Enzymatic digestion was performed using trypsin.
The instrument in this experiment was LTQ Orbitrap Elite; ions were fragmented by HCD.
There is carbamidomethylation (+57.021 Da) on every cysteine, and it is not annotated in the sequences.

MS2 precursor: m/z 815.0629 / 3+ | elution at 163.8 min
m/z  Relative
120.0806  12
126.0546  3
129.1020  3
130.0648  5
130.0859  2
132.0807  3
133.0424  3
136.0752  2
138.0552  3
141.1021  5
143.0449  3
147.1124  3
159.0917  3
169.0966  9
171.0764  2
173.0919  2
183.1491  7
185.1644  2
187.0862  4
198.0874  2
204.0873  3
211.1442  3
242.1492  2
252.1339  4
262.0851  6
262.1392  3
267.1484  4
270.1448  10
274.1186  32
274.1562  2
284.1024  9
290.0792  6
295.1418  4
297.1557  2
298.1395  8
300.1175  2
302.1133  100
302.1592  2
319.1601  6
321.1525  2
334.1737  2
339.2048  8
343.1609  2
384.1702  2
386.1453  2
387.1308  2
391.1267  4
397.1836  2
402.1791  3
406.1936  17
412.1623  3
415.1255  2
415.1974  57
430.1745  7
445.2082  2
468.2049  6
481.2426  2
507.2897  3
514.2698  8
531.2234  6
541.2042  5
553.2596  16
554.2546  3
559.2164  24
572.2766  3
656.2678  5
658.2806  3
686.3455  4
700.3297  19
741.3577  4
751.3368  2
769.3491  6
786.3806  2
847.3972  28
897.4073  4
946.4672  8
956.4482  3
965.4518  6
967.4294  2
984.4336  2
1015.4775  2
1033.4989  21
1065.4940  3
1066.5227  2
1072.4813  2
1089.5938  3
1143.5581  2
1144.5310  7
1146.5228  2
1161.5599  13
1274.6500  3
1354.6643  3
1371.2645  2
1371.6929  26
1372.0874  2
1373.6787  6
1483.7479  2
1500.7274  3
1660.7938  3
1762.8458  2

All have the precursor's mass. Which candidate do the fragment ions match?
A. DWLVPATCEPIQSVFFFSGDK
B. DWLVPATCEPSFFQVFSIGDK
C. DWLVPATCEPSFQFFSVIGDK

It's A: DWLVPATCEPIQSVFFFSGDK.

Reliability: secure
Marked peaks: 120.0806 [imm(F)] | 129.1020 [y1-H2O] | 130.0859 [y1-NH3] | 133.0424 [imm(C(cam))] | 141.1021 [internal PA-CO] | 147.1124 [y1] | 159.0917 [imm(W)] | 169.0966 [internal PA] | 173.0919 [internal AT] | 183.1491 [internal PI-CO] | 211.1442 [internal PI] | 242.1492 [internal IQ] | 252.1339 [internal PAT-H2O] | 262.0851 [internal TC] | 262.1392 [y2] | 267.1484 [internal FF-CO] | 270.1448 [internal PAT] | 274.1186 [a2] | 284.1024 [b2-H2O] | 290.0792 [internal CE] | 295.1418 [internal FF] | 302.1133 [b2] | 319.1601 [y3] | 334.1737 [internal SVF] | 339.2048 [internal PIQ] | 387.1308 [internal CEP] | 391.1267 [internal TCE] | 397.1836 [b3-H2O] | 406.1936 [y4] | 415.1974 [b3] | 430.1745 [internal PATC] | 481.2426 [internal SVFF] | 514.2698 [b4] | 553.2596 [y5] | 559.2164 [internal PATCE] | 572.2766 [y10-H2O^2] | 656.2678 [internal PATCEP] | 686.3455 [y12^2] | 700.3297 [y6] | 847.3972 [y7] | 946.4672 [y8] | 956.4482 [y17-H2O^2] | 965.4518 [y17^2] | 1015.4775 [y9-H2O] | 1033.4989 [y9] | 1072.4813 [b9] | 1143.5581 [y10-H2O] | 1144.5310 [y10-NH3] | 1161.5599 [y10] | 1274.6500 [y11] | 1354.6643 [y12-NH3] | 1371.6929 [y12] | 1500.7274 [y13]